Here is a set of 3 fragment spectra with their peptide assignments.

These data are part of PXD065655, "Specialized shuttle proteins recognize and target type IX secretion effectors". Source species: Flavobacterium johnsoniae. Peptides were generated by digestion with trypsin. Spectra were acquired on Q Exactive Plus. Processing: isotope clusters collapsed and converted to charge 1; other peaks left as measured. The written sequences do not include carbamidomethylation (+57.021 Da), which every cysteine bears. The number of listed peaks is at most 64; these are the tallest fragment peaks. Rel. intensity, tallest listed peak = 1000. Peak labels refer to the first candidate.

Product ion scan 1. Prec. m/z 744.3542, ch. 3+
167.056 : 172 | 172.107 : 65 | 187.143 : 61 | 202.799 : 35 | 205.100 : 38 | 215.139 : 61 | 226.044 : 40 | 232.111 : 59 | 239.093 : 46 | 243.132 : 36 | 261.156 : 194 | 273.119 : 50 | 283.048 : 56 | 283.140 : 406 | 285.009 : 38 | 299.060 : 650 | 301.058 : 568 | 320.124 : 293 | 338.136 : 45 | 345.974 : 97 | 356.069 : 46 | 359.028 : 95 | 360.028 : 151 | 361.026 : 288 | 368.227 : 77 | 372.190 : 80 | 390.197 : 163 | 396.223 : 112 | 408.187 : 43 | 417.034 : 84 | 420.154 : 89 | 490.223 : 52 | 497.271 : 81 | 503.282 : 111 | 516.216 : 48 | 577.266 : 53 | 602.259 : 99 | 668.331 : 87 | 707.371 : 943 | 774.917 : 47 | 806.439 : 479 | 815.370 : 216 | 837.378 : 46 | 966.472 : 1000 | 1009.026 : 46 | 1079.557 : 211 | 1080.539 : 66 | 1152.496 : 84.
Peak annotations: 261.156: y3; 390.197: y4; 503.282: y5; 707.371: y7; 806.439: y8; 966.472: y9; 1079.557: y10; 338.136: b3; 1152.496: b11; 372.190: y4-H2O; 320.124: b3-H2O; 602.259: b6-H2O; 187.143: int IT-CO; 215.139: int IT; 243.132: int LE; 273.119: int TGN; 283.140: int PGQ; 396.223: int PGQI; 420.154: int TGNM(ox); 497.271: int PGQIT
Assignment: SSYPGQITGNM(ox)ICVGFLEGGK
Chance of being right: 90%

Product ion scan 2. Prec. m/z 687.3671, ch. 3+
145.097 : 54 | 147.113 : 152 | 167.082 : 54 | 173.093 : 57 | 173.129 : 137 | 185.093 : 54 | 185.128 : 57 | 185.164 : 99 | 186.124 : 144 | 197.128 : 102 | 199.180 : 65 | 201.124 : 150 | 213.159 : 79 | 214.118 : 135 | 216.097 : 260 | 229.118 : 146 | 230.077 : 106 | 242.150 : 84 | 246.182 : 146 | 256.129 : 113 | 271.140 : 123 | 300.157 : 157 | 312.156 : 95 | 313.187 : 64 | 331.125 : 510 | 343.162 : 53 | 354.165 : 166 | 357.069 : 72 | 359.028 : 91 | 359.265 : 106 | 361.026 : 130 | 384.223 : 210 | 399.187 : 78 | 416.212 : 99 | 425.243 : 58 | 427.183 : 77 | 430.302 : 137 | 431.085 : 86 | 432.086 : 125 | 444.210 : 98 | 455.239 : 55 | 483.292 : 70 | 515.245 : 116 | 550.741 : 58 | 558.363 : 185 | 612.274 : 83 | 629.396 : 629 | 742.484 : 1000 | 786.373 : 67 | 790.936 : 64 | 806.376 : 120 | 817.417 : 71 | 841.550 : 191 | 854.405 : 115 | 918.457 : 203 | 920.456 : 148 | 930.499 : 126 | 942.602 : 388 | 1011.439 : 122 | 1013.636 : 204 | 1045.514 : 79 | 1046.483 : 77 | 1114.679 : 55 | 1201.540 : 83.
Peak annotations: 147.113: y1; 246.182: y2; 359.265: y3; 430.302: y4; 558.363: y5; 629.396: y6; 742.484: y7; 841.550: y8; 942.602: y9; 1013.636: y10; 1114.679: y11; 216.097: b2; 331.125: b3; 444.210: b4; 515.245: b5; 427.183: b4-NH3; 1201.540: b13-H2O; 416.212: a4; 145.097: int TA-CO; 173.093: int TA; 173.129: int TV-CO; 185.128: int LA; 185.164: int VL-CO; 201.124: int TV; 213.159: int VL; 229.118: int DL; 230.077: int ND; 242.150: int LAG; 271.140: int AQA; 300.157: int DLA; 313.187: int LAQ; 343.162: int NDL; 384.223: int LAQA
Assignment: TNDLAGDGTTTATVLAQAIVK
Chance of being right: 99%

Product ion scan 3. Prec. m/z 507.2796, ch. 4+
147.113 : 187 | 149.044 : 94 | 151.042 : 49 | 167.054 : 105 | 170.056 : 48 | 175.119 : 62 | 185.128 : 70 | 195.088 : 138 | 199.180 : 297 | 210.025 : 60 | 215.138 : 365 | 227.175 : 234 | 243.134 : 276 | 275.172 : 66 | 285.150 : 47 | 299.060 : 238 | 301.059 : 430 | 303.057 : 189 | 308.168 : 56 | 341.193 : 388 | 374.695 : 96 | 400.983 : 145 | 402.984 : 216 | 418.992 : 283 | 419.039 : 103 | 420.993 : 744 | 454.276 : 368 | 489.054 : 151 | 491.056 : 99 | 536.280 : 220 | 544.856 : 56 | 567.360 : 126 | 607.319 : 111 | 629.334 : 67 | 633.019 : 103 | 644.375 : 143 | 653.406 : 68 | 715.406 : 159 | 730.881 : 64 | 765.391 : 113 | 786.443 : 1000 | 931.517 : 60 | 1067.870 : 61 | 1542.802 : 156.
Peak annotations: 147.113: y1; 341.193: y3; 454.276: y4; 567.360: y5; 629.334: y11++; 1542.802: y14; 243.134: b2; 215.138: a2
Assignment: IELKGIDFKEDGNILGHK
Chance of being right: 90%